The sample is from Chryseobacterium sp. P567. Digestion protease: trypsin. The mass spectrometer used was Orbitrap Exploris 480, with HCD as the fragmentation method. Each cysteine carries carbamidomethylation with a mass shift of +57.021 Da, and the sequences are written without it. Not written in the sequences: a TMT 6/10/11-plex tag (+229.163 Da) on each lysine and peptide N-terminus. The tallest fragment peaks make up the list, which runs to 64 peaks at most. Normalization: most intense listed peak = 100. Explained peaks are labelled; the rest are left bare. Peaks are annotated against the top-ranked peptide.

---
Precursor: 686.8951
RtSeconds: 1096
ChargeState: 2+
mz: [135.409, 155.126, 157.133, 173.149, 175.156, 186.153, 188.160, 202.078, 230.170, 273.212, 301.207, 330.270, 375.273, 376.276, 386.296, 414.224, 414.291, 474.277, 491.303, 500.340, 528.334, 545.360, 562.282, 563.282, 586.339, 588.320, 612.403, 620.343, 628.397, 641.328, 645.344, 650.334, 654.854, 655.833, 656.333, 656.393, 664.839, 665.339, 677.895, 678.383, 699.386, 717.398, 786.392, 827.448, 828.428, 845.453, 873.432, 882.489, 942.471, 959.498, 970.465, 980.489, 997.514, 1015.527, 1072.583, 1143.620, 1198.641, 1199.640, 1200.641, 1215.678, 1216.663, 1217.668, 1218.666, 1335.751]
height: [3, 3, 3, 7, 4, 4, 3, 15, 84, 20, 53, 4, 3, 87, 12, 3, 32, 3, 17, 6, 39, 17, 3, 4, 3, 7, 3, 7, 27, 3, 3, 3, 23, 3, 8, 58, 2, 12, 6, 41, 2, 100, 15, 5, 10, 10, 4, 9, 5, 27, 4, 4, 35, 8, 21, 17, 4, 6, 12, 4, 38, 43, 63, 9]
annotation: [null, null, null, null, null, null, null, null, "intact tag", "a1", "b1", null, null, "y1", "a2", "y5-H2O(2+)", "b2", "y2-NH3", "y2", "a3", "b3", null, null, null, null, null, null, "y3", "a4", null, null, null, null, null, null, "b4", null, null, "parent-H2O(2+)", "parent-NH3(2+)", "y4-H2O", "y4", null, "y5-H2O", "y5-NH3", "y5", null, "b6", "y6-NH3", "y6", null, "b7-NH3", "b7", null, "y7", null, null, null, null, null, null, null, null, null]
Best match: ALNQPEDK
Confidence: 0.99
Could also be: none in contention
Modifications: only the fixed ones; Explained intensity: 66%; Cleavages seen: 7 of 7; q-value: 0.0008; Protein: DUF4237 domain-containing protein (EU348_10930, A0A411DMU2); Residues: 147-154; Neutral mass: 1371.776 Da; Residues whose order the peaks leave open: none